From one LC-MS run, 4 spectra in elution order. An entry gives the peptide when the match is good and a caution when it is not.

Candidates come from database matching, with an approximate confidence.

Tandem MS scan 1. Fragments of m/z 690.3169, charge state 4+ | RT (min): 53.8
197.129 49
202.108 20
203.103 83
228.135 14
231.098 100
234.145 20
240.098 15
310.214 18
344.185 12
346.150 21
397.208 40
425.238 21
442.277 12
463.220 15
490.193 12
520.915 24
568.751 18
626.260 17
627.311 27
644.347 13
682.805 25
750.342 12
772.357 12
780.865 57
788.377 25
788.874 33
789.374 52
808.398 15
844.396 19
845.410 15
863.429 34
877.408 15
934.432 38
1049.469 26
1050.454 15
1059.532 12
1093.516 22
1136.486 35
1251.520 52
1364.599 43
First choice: TELNYKNTEPVLDSD(cam)GSYFMYSK 0.15; TELNYKNTEPVLD(cam)SDGSYFMYSK 0.10; TELNYKNTEPVLDSDGSYFM(cam)YSK 0.10
Explained peaks, taking the likeliest candidate: 203.10 = a2, 231.10 = b2, 234.15 = y2, 310.21 = internal-PVL, 344.19 = b3, 397.21 = y3, 425.24 = internal-PVLD, 845.41 = b7-H2O, 863.43 = b7, 1093.52 = b9

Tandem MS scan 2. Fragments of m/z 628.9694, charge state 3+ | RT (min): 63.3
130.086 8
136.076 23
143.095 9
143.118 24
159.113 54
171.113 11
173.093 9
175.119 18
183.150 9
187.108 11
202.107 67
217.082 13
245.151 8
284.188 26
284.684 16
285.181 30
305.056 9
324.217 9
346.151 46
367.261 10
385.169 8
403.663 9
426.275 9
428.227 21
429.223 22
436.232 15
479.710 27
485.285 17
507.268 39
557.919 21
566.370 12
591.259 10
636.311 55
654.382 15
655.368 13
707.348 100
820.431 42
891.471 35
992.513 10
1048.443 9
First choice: AVC(cam)M(ox)LSNTTAIAEAW(kyn)AR 0.90
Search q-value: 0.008
Residues the ladder does not order: A1-V2, C3-L5, S6-T8, W15-A16
Explained peaks: 143.12 = a2, 171.11 = b2, 173.09 = internal-TA, 175.12 = y1, 436.23 = y3, 507.27 = y4, 591.26 = b5, 636.31 = y5, 707.35 = y6, 820.43 = y7, 891.47 = y8, 992.51 = y9, 1048.44 = b10-NH3

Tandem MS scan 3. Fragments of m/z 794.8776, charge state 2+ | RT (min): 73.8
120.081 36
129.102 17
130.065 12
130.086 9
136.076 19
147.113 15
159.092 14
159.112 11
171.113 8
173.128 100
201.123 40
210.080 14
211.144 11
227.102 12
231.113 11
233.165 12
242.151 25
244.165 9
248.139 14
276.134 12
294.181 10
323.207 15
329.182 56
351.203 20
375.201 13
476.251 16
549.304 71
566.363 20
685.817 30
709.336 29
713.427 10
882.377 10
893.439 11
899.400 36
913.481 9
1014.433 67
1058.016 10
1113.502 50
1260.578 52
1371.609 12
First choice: SIQFVDW(kyn)C(cam)PTGFK 0.90
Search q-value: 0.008
Residues the ladder does not order: S1-I2, P9-T10
Explained peaks: 120.08 = immonium F, 129.10 = y1-H2O, 130.09 = y1-NH3, 147.11 = y1, 159.09 = immonium W, 173.13 = a2, 201.12 = b2, 242.15 = internal-IQ, 248.14 = internal-QF-CO, 276.13 = internal-QF, 294.18 = y2, 329.18 = b3, 351.20 = y3, 375.20 = internal-QFV, 476.25 = b4, 549.30 = y5, 685.82 = y11-H2O++, 709.34 = y6, 882.38 = y7-NH3, 899.40 = y7, 1014.43 = y8, 1113.50 = y9, 1260.58 = y10, 1371.61 = y11-NH3

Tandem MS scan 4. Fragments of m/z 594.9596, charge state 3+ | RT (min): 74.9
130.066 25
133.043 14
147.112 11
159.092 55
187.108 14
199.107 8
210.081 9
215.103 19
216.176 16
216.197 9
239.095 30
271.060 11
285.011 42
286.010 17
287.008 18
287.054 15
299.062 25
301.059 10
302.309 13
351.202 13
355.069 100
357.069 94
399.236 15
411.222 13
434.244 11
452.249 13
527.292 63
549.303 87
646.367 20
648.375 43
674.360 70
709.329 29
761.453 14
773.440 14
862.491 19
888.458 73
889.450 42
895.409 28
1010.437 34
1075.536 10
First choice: (fo)-RTIQFVDWC(cam)PTGFK 0.65; RT(fo)IQFVDWC(cam)PTGFK 0.20
Explained peaks, taking the likeliest candidate: 133.04 = immonium C(cam), 147.11 = y1, 159.09 = immonium W, 187.11 = internal-VD-CO, 199.11 = internal-PT, 215.10 = internal-VD, 351.20 = y3, 399.24 = b3, 434.24 = y4-H2O, 452.25 = y4, 527.29 = b4, 549.30 = y5, 646.37 = a5, 674.36 = b5, 709.33 = y6, 888.46 = b7, 895.41 = y7, 1010.44 = y8

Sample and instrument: The biological material was derived from Mus musculus. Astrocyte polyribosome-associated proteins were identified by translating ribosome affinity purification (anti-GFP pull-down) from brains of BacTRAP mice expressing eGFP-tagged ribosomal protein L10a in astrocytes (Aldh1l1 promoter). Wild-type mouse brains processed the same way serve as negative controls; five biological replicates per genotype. Cleavage enzyme: trypsin. Data were collected with HCD fragmentation on Q Exactive HF.